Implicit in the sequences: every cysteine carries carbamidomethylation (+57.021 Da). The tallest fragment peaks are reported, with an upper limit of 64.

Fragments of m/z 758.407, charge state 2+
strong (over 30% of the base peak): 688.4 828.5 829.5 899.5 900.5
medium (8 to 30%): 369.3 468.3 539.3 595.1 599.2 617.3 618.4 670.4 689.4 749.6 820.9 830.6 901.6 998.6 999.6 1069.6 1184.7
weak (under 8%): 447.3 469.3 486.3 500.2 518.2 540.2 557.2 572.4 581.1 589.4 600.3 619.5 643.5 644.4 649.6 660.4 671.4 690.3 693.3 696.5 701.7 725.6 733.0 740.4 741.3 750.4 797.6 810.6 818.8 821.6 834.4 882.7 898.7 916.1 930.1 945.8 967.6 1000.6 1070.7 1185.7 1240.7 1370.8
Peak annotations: 618.4 y6 | 828.5 y8 | 899.5 y9 | 998.6 y10 | 1069.6 y11 | 1184.7 y12 | 649.6 y13^2+ | 447.3 b4 | 518.2 b5 | 617.3 b6 | 688.4 b7 | 1240.7 b13 | 810.6 y8-18 | 500.2 b5-18 | 599.2 b6-18 | 670.4 b7-18 | 589.4 a6 | 660.4 a7 | 749.6 prec-18^2+ | 619.5 y6 M+1 | 671.4 b7-18 M+1 | 689.4 b7 M+1 | 829.5 y8 M+1 | 900.5 y9 M+1 | 999.6 y10 M+1 | 1070.7 y11 M+1 | 1185.7 y12 M+1
Hits:
#1 MSLDAVAPIGTAIEK, very strong, 99%
Calculated mass: 1514.8014 Da | Intensity explained: 72% | Cleavages seen: 8 of 14 | Termini: one end was not made by the enzyme

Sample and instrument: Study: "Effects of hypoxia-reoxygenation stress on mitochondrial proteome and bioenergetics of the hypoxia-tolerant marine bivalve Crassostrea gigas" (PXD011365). The origin of the sample is Magallana gigas. The study asks how hypoxia-reoxygenation stress changes mitochondrial function and the mitochondrial proteome and phosphoproteome of the hypoxia-tolerant Pacific oyster. Gill mitochondria from oysters exposed to normoxia (control), 24 h hypoxia, or hypoxia followed by 1 h reoxygenation were analysed. Total mitochondrial proteome (n=3 per condition) and phosphoprotein-enriched fractions (n=5 per condition) were measured. Sample details: material: gill mitochondria; extract: phosphoprotein-enriched mitochondrial proteins. Digested with trypsin. Fragment m/z values are accurate only to about 0.5.